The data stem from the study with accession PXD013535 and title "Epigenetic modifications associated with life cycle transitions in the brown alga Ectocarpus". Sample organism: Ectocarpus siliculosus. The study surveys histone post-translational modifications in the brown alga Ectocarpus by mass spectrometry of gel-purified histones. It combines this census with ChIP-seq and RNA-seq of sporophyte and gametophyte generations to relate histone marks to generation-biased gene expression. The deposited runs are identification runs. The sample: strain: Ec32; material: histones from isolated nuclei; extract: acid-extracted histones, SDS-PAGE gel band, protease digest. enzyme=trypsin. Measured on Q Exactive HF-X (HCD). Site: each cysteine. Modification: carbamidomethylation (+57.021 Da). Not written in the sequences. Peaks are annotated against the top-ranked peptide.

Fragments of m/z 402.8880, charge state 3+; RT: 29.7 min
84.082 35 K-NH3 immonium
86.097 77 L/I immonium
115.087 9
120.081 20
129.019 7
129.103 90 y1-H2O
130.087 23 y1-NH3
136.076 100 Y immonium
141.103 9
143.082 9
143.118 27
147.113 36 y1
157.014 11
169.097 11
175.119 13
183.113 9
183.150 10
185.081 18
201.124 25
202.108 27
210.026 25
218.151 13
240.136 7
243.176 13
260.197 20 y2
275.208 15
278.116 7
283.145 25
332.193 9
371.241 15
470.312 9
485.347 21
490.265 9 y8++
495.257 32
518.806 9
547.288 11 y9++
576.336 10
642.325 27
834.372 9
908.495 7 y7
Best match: LNAYREAELK
Confidence: 99%
Modified residues: none
Formula: C53H87N15O17
Backbone bonds with an ion: 5 of 9
Neutral mass: 1205.642 Da